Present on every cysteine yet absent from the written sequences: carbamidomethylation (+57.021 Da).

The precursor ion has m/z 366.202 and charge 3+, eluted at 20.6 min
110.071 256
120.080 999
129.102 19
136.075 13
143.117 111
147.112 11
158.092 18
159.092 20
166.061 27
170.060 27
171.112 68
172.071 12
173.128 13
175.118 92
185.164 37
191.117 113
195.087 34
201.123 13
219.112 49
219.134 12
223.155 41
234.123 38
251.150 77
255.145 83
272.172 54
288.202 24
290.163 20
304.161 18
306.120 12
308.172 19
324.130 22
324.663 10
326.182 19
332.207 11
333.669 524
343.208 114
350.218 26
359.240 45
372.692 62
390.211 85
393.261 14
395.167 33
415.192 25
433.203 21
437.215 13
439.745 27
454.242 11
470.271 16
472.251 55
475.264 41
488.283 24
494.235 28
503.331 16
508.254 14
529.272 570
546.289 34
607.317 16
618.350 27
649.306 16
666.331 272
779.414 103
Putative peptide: FAVLHGEAPR
Chance of being right: 0.99
Modified residues: none
Elemental formula: C50H77N15O13
Intensity explained: 86%
Bonds covered: 9 of 9
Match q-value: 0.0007
Protein: Eukaryotic translation initiation factor 3 subunit B (EIF3B, P55884)
Protein positions: 577-586
Protein's organism: Homo sapiens
Order not shown by the fragments: none
Peak labels: H immonium = 110.071, F immonium = 120.080, int(AV-CO) = 143.117, y1-NH3 = 158.092, int(AV) = 171.112, y1 = 175.118, a2 = 191.117, int(HG) = 195.087, b2 = 219.112, int(LH-CO) = 223.155, int(LH) = 251.150, y2-NH3 = 255.145, y2 = 272.172, int(HGE-H2O) = 306.120, int(LHG) = 308.172, int(HGE) = 324.130, y6-H2O²⁺ = 324.663, y3-NH3 = 326.182, y6²⁺ = 333.669, y3 = 343.208, int(VLH) = 350.218, y7²⁺ = 390.211, int(HGEA) = 395.167, int(LHGE) = 437.215, y8²⁺ = 439.745, y4-H2O = 454.242, y4 = 472.251, y9²⁺ = 475.264, y5 = 529.272, y6-NH3 = 649.306, y6 = 666.331, y7 = 779.414

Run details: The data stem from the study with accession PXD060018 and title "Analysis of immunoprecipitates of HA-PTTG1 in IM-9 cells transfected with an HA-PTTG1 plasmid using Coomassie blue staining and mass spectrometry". The sample under study is from Homo sapiens. Sample conditions: strain: IM-9; material: cells; genotype: overexpression of HA-PTTG1; treatment: anti-HA immunoprecipitation (bait HA-PTTG1); extract: anti-HA agarose immunoprecipitate, SDS-PAGE gel bands. The peptides come from proteins digested with trypsin. Recorded with HCD fragmentation (instrument: LTQ Orbitrap).